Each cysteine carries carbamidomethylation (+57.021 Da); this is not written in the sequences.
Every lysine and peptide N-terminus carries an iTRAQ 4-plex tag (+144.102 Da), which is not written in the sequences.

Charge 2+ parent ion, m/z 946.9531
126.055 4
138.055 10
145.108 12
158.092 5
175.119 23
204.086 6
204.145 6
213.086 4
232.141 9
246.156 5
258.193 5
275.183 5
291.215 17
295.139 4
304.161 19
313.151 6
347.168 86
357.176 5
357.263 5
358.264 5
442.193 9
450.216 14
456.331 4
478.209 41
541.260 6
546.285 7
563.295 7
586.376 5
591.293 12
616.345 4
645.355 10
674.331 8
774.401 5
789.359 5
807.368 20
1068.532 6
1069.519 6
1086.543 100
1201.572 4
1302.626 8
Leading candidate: SDMLTDPSQEVLEER
P(correct): 99%
Lower-ranked matches: none
Elemental formula: C75[13C]3H129N20[15N]O31S | Calculated mass: 1891.8955 Da | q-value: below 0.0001
Peak labels:
145.108	intact tag
158.092	y1-NH3
175.119	y1
204.145	a1
213.086	internal DP
232.141	b1
295.139	internal PSQ-H2O
304.161	y2
313.151	internal PSQ
347.168	b2
357.176	internal QEV
442.193	internal PSQE
450.216	a3
478.209	b3
541.260	internal PSQEV
546.285	y4
563.295	a4
591.293	b4
645.355	y5
674.331	b5-H2O
774.401	y6
789.359	b6-H2O
807.368	b6
1068.532	y9-H2O
1069.519	y9-NH3
1086.543	y9
1201.572	y10
1302.626	y11

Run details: Species sampled: Mus musculus. Recorded for this sample: material: sperm; itraq mix: Cmtm4 knockout and wild type. Digestion enzyme: trypsin. Mass spectrometer used: Q Exactive.